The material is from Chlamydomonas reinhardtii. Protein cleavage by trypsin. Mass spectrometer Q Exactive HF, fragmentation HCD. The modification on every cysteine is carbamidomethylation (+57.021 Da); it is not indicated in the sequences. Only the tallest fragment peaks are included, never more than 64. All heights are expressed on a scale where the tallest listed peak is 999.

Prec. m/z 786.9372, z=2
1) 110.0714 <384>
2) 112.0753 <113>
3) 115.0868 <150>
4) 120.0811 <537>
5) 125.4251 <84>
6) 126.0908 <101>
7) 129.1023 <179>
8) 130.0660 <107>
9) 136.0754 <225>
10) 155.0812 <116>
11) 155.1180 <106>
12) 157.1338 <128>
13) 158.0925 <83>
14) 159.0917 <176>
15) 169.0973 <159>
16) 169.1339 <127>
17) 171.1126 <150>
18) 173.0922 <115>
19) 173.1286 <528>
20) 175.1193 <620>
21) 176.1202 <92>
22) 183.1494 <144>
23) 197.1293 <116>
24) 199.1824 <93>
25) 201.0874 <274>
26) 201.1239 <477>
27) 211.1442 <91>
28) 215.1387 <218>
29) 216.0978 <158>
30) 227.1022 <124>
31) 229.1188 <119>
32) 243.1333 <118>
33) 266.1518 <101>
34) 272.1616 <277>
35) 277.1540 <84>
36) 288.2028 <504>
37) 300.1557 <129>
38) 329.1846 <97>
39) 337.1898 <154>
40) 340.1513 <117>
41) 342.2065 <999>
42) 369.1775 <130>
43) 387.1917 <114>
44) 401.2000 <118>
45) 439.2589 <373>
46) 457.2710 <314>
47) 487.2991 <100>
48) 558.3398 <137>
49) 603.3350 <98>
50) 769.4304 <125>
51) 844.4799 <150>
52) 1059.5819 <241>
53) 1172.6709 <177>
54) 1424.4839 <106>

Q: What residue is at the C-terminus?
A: Arginine, symbol R.

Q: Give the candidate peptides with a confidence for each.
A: SLAELTNLQSLDLR
Estimated confidence: very high, 99%

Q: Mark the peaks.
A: 158.0925: y1-NH3, 173.1286: a2, 175.1193: y1, 201.1239: b2, 272.1616: b3, 288.2028: y2, 329.1846: int. LTN, 401.2000: b4, 844.4799: y7, 1059.5819: y9, 1172.6709: y10

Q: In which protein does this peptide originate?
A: Cyclic nucleotide-binding domain-containing protein (CHLRE_02g093850v5, A0A2K3E1G8), residues 1977 to 1990.

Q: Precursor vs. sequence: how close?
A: The error is +5.1 ppm, given a calculated m/z of 786.9332.

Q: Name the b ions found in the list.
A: b2, b3 and b4.